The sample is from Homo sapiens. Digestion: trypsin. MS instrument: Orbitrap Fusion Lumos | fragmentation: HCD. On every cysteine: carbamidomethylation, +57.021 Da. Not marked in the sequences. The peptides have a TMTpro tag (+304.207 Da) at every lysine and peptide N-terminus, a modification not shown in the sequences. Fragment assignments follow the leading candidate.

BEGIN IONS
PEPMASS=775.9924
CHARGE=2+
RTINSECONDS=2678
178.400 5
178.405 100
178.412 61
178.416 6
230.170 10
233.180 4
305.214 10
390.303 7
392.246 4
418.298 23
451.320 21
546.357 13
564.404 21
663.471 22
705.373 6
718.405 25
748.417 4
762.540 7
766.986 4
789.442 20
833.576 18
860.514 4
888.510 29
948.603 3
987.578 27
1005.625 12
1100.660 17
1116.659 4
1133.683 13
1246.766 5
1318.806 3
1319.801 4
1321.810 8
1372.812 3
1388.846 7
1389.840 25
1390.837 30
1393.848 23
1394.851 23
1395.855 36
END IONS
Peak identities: 305.214 = tag ion, 390.303 = a1, 418.298 = b1, 451.320 = y1, 546.357 = b2, 564.404 = y2, 663.471 = y3, 718.405 = b4, 762.540 = y4, 766.986 = precursor-H2O 2+, 789.442 = b5, 833.576 = y5, 860.514 = a6, 888.510 = b6, 948.603 = y6, 987.578 = b7, 1005.625 = y7, 1100.660 = b8, 1116.659 = y8-NH3, 1133.683 = y8
Peptide matches:
#1 LQGDAVVLK (prob. 0.99)
Mods: only the fixed ones | Chemical formula: C58[13C]14H125N13[15N]4O19 | Mass error: +0.9 ppm | Matched intensity: 45% | Cleavages seen: 8 of 8 | Protein match: Immunoglobulin superfamily member 8 (IGSF8, Q969P0) | Measured neutral mass: 1549.970 Da